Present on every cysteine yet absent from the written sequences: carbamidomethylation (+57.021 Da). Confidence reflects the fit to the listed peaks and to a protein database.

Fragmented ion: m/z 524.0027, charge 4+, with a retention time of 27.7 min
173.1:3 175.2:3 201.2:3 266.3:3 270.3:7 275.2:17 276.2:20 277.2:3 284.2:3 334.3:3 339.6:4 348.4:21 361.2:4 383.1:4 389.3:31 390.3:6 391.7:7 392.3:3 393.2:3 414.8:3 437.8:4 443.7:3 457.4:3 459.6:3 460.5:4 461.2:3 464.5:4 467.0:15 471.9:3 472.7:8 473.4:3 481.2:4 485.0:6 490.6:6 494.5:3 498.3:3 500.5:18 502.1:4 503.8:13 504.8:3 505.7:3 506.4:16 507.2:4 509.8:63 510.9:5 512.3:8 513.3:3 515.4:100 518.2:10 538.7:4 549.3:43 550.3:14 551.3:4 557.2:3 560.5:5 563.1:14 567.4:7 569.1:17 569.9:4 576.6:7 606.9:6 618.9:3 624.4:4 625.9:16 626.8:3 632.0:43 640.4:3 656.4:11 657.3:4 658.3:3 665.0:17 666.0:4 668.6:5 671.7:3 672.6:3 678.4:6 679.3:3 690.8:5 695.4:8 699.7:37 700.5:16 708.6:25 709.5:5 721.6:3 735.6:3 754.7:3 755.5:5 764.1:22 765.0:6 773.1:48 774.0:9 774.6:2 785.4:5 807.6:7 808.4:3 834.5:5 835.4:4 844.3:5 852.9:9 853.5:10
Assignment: SLRPIGASCRDDSECITR
Estimated probability: 99%
Modifications: only the fixed ones | Molecular formula: C82H141N29O31S2 | Calculated monoisotopic mass: 2091.9790 Da | Share of listed intensity explained: 46% | Cleavages seen: 10 of 17 | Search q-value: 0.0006 | Protein: Liver-expressed antimicrobial peptide 2 (LEAP2, Q969E1) | Protein's organism: Homo sapiens | Precursor neutral mass: 2091.982 Da | Termini: one end was not made by the enzyme
Marked peaks: 175.2 (y1), 276.2 (y2), 389.3 (y3), 549.3 (y4), 699.7 (y11++), 509.8 (y13+++), 632.0 (y16+++), 201.2 (b2), 624.4 (b6), 695.4 (b7), 348.4 (b7++), 665.0 (b12++), 708.6 (b13++), 773.1 (b14++), 852.9 (b15++), 569.1 (b15+++), 275.2 (y4++ or b5-H2O++), 764.1 (y13++ or b14-H2O++), 390.3 (y3 iso1), 550.3 (y4 iso1)

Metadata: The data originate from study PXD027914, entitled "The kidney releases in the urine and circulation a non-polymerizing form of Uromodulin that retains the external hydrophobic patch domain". The sample comes from Homo sapiens. Immunoprecipitation with anti-THP+EHP antibody; urea denaturation, TCEP reduction, chloroacetamide alkylation, PNGase F deglycosylation, trypsin/LysC or chymotrypsin digestion, C18 cleanup; Orbitrap Fusion Lumos (CID or EThcD) or Exploris 480 with FAIMS. Proteins were proteolysed with trypsin. MS2 fragmentation method: CID. MS2 resolution: low (0.5 m/z tolerance).